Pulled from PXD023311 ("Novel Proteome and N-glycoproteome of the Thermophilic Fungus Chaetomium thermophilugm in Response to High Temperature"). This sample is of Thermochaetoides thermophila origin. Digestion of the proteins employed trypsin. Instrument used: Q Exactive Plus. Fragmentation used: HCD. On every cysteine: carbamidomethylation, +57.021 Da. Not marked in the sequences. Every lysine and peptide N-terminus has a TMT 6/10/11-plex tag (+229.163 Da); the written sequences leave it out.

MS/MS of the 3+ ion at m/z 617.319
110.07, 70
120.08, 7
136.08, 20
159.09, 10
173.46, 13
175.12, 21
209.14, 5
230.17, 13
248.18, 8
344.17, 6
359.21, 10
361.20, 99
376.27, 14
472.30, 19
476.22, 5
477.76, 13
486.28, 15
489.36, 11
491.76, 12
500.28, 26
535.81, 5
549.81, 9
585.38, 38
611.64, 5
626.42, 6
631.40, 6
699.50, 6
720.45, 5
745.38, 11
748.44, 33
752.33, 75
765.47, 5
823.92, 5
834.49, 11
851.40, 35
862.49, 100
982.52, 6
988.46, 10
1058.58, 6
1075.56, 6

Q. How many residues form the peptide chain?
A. The peptide has 12 residues.

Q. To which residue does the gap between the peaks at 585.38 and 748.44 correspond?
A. The spacing comes out at 163.06. That corresponds to tyrosine (Y), residue mass 163.06.

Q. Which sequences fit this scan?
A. EILYNHVFEDWR - 99%

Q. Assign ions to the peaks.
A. 110.07 is H immonium; 120.08 is F immonium; 136.08 is Y immonium; 159.09 is W immonium; 175.12 is y1+; 230.17 is cleaved tag; 344.17 is y2-NH3+; 359.21 is b1+; 361.20 is y2+; 472.30 is b2+; 476.22 is y3+; 491.76 is b6-NH3++; 500.28 is b6++; 549.81 is b7++; 585.38 is b3+; 611.64 is precursor-NH3+++; 720.45 is a4+; 745.38 is b10++; 748.44 is b4+; 752.33 is y5+; 834.49 is a5+; 851.40 is y6+; 862.49 is b5+; 982.52 is b6-NH3+; 988.46 is y7+

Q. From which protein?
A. Putative cleavage and polyadenylation protein (CTHT_0073250, G0SHT0, Chaetomium thermophilum), residues 596 to 607.

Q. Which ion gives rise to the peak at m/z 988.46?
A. Ion y7+ is the peak at m/z 988.46: the last 7 residues (HVFEDWR), charge 1+.